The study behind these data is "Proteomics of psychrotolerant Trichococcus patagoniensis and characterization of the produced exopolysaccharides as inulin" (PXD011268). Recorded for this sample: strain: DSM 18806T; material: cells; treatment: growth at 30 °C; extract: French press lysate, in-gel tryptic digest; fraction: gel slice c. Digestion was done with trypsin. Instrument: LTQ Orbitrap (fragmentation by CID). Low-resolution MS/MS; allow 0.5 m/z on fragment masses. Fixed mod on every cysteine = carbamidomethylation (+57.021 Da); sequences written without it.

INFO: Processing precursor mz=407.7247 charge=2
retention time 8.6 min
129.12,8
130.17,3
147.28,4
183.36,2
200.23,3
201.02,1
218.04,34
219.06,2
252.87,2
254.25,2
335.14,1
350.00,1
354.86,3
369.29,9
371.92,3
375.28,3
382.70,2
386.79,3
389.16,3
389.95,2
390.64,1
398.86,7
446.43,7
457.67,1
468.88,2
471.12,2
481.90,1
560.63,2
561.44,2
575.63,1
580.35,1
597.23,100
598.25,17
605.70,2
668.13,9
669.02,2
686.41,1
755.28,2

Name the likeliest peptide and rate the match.
RPDLDAK
Match confidence: 95%

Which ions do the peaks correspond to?
597.23: b5, 218.04: y2, 598.25: b5 isotope, 369.29: b3, 668.13: b6, 129.12: a1 or y1-H2O, 398.86: parent-H2O^2+, 446.43: y4, 147.28: y1, 200.23: y2-H2O, 669.02: b6 isotope, 254.25: b2, 561.44: y5

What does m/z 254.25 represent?
The peak at m/z 254.25 belongs to b2, i.e. the first 2 residues (RP), charge 1+.

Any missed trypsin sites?
No missed cleavages.